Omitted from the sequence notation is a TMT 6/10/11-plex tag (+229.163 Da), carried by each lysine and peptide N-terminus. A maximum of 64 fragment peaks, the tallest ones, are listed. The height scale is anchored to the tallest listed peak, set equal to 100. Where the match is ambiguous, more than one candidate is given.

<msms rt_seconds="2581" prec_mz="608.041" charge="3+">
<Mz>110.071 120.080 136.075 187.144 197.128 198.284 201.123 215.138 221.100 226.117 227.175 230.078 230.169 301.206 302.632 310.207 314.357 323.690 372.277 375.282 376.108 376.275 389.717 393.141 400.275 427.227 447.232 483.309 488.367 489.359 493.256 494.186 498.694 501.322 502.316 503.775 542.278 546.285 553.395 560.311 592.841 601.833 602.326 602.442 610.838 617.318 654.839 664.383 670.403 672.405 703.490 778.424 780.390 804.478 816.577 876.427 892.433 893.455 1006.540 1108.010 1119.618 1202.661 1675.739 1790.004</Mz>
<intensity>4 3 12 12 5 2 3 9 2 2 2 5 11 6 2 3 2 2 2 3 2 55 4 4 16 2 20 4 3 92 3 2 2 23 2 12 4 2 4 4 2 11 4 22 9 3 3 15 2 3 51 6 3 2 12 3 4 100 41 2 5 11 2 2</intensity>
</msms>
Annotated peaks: Imm-Y 136.075, internal IT-CO 187.144, internal IT-H2O 197.128, internal VT 201.123, internal IT 215.138, internal LI 227.175, internal ND 230.078, intact tag 230.169, b1 301.206, a2 372.277, y1 376.275, internal YND 393.141, b2 400.275, b3-H2O 483.309, y2 489.359, internal TYND 494.186, b3 501.322, y3 602.442, b4 664.383, y4 703.490, b5 778.424, y5 816.577, b6-NH3 876.427, b6 893.455, b7 1006.540, b8 1119.618, b9-H2O 1202.661
Assignment: AVTYNDLITILK
P(correct): 0.90
Runners-up: none
PTMs: only the fixed ones
Calculated monoisotopic mass: 1821.1017 Da
Bond coverage: 11 of 11
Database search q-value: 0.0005
Measured neutral mass: 1821.101 Da
Residues whose order the peaks leave open: none

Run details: The digestion used trypsin. MS/MS fragmentation: HCD.